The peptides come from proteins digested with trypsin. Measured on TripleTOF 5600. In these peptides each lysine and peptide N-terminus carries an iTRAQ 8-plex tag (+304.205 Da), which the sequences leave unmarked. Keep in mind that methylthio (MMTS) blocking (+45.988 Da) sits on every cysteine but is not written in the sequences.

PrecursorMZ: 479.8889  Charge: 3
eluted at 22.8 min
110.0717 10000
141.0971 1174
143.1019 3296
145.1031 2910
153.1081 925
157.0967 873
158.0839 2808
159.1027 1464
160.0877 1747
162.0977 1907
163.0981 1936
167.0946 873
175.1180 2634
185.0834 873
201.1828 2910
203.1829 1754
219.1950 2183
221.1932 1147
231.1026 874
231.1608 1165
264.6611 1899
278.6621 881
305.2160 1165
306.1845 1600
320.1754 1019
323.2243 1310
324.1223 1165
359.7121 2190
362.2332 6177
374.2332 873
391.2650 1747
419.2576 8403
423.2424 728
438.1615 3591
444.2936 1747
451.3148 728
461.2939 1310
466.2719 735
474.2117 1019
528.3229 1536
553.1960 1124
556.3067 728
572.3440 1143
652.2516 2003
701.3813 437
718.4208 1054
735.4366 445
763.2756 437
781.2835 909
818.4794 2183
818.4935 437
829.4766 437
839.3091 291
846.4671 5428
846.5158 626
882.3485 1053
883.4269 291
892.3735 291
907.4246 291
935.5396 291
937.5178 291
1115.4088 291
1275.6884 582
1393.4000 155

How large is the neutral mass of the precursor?
First m/z − 1.00728, then × 3: 1436.645 Da.

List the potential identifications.
- GGHTEVDNCR - 0.99

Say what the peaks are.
[(110.0717, "immonium H"), (175.1180, "y1"), (278.6621, "b3^2"), (305.2160, "intact tag"), (320.1754, "b4-H2O^2"), (324.1223, "y2"), (362.2332, "b1"), (391.2650, "a2"), (419.2576, "b2"), (438.1615, "y3"), (474.2117, "precursor-NH3^3"), (528.3229, "a3"), (553.1960, "y4"), (556.3067, "b3"), (652.2516, "y5"), (763.2756, "y6-H2O"), (781.2835, "y6"), (882.3485, "y7")]